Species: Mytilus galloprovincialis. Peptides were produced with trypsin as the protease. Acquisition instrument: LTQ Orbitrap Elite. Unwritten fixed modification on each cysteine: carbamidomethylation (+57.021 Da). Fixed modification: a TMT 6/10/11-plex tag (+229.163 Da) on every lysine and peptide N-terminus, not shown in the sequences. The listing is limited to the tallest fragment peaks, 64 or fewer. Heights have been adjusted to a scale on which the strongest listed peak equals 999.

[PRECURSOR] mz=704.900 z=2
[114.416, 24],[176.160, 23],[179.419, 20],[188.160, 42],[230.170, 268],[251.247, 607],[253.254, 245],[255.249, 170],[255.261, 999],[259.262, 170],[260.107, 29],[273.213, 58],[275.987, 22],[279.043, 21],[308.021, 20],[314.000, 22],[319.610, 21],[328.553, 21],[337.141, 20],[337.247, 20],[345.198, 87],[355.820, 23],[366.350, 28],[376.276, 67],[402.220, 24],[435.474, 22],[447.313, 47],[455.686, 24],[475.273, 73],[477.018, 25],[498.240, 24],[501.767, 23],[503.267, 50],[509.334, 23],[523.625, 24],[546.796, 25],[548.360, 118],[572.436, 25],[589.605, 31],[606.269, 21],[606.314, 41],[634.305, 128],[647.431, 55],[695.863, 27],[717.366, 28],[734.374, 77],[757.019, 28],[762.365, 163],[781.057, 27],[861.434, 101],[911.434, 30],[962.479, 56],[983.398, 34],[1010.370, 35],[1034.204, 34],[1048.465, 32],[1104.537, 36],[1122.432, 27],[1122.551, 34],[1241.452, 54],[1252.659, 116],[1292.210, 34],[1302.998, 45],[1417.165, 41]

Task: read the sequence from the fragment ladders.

At charge 2+, a precursor m/z of 704.900 gives a neutral mass of 1407.785 Da.

Take water plus a proton (19.018) as the start and read the y series from the C-terminus:
y1 376.276: +357.258 = K(+229.16)
y2 447.313: +71.037 = A
y3 548.360: +101.047 = T
y4 647.431: +99.071 = V
Gap between the last y ion and the whole peptide (MH+): 761.36 = an unresolved gap

b ions, from the N-terminus, starting at a proton (1.007):
b1 345.198: +344.191 = D with the terminal +229.16
b2 402.220: +57.022 = G
b3 503.267: +101.047 = T
b4 634.305: +131.038 = M
b5 762.365: +128.060 = Q
b6 861.434: +99.069 = V
b7 962.479: +101.045 = T
What is left from the last b ion to MH+ less water: 428.30 = a mass that would fit A + K(+229.16)

matched_peptide = DGTMQVTAK; calculated_mass = 1407.780 Da.

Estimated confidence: 99%
Fragment matches:
  230.170 whole tag
  345.198 b1
  376.276 y1
  402.220 b2
  447.313 y2
  475.273 a3
  503.267 b3
  548.360 y3
  606.314 a4
  634.305 b4
  647.431 y4
  734.374 a5
  762.365 b5
  861.434 b6
  962.479 b7